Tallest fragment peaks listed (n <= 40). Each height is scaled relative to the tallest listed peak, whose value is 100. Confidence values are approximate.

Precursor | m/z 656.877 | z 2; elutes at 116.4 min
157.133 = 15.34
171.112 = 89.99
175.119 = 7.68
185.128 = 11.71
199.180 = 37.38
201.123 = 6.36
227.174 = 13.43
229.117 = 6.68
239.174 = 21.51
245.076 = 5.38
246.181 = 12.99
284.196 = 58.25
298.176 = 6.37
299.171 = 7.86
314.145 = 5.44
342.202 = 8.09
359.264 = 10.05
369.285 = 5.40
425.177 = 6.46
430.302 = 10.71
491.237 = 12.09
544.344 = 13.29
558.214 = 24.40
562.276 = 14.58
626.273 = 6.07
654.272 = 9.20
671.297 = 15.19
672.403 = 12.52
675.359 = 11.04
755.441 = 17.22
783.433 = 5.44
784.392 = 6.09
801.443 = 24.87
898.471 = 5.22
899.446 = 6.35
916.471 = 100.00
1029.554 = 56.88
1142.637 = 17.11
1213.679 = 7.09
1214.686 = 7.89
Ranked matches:
#1 VALLDEQNALVK	99%
Modifications: none | Elemental formula: C58H101N15O19 | Calculated monoisotopic mass: 1311.7398 Da | Protein: 2,3,4,5-tetrahydropyridine-2,6-dicarboxylate N-succinyltransferase (dapD, G3XD76) | Taxon: Pseudomonas aeruginosa | Order taken from the database: V11-K12
Assigned peaks: 246.181 = y2; 359.264 = y3; 430.302 = y4; 544.344 = y5; 672.403 = y6; 801.443 = y7; 916.471 = y8; 1029.554 = y9; 1142.637 = y10; 1213.679 = y11; 171.112 = b2; 284.196 = b3; 783.433 = y7-H2O; 899.446 = y8-NH3; 157.133 = int. AL-CO; 185.128 = int. AL; 199.180 = int. LL-CO; 201.123 = int. LD-CO; 227.174 = int. LL; 229.117 = int. LD; 245.076 = int. DE; 299.171 = int. NAL; 314.145 = int. QNA; 342.202 = int. LLD; 1214.686 = y11 iso1

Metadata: Sample origin: Pseudomonas aeruginosa PAO1. Recorded for this sample: material: cells; medium: M9 minimal medium; time: 16 h (mid-log phase). Protein digestion was performed with trypsin. What were the spectra measured on? Q Exactive.